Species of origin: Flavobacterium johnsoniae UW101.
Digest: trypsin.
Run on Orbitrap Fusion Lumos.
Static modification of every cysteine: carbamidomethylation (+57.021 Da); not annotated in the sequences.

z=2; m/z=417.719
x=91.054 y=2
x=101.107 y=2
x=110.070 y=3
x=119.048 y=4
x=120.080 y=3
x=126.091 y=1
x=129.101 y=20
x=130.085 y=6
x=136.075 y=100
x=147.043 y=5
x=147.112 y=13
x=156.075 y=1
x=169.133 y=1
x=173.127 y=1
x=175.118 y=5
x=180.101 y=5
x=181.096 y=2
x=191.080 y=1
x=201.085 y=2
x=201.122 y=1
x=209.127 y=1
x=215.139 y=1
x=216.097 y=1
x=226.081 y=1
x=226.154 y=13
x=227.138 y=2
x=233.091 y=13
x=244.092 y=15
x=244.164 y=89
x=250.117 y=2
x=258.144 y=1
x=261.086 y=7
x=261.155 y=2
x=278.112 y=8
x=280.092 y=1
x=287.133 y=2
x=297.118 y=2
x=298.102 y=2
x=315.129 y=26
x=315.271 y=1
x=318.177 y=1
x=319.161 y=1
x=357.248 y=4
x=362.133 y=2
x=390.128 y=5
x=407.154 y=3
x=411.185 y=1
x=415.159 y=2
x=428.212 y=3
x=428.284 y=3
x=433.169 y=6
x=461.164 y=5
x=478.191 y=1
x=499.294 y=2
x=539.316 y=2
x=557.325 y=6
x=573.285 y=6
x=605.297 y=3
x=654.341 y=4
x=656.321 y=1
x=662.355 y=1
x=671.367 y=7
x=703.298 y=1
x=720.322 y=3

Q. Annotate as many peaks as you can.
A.
  147.112 y1 +K
  244.164 y2 +P
  357.248 y3 +I
  428.284 y4 +A
  557.325 y5 +E
  671.367 y6 +N
  278.112 b2 +YN
  407.154 b3 +E
  478.191 b4 +A
  129.101 y1-H2O
  130.085 y1-NH3
  226.154 y2-H2O
  227.138 y2-NH3
  539.316 y5-H2O
  654.341 y6-NH3
  261.086 b2-NH3
  390.128 b3-NH3
  461.164 b4-NH3
  250.117 a2
  201.085 internal EA
  216.097 internal NE-CO
  226.081 internal NE-H2O
  244.092 internal NE
  297.118 internal NEA-H2O
  315.129 internal NEA
  428.212 internal NEAI
  101.107 Imm-K
  136.075 Imm-Y

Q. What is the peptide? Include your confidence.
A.
1. YNEAIPK, 0.99

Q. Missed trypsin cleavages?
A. Missed sites: 0.

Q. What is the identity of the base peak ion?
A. The peak at m/z 136.075 is the ion Imm-Y, which here means the immonium ion of tyrosine.

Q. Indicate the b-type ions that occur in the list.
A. b2, b3 and b4.